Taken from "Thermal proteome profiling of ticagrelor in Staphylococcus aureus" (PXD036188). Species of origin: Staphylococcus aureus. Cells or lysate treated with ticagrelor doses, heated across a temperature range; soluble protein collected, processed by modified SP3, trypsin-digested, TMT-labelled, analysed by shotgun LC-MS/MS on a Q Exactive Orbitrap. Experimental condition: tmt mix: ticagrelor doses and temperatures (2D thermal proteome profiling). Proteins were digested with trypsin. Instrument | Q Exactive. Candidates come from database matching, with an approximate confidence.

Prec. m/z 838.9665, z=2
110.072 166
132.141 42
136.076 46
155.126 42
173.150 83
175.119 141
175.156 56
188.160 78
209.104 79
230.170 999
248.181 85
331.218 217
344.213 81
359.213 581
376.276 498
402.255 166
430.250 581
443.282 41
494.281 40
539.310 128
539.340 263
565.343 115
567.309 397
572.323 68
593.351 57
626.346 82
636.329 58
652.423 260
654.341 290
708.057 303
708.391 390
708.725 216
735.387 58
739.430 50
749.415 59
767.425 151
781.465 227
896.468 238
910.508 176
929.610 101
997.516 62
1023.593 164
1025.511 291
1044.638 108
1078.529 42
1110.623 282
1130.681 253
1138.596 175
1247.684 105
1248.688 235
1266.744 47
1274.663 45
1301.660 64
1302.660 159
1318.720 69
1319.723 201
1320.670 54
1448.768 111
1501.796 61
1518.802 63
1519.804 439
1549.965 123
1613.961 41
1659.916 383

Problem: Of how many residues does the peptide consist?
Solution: 10 residues.

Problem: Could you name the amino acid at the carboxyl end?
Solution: K, that is, lysine.

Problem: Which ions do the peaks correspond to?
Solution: 110.07 -> imm H, 136.08 -> imm Y, 209.10 -> AH internal, 230.17 -> cleaved tag, 331.22 -> a1+, 359.21 -> b1+, 376.28 -> y1+, 402.26 -> a2+, 430.25 -> b2+, 539.31 -> a3+, 539.34 -> y2+, 567.31 -> b3+, 626.35 -> a4+, 636.33 -> b4-H2O+, 652.42 -> y3+, 654.34 -> b4+, 739.43 -> a5+, 749.42 -> b5-H2O+, 767.43 -> b5+, 781.47 -> y4+, 896.47 -> b6+, 910.51 -> y5+, 997.52 -> a7+, 1023.59 -> y6+, 1025.51 -> b7+, 1110.62 -> y7+, 1138.60 -> b8+, 1247.68 -> y8+, 1301.66 -> b9+, 1318.72 -> y9+

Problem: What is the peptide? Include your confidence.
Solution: [TMT6plex]-EAHSLEELYK[TMT6plex] (confidence 99%)

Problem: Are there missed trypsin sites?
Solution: No missed sites.

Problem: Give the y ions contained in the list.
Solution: y1, y2, y3, y4, y5, y6, y7, y8 and y9.

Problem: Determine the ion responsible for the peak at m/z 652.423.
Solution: Peak at m/z 652.423, assigned y3+: the last 3 residues (LYK), charge 1+.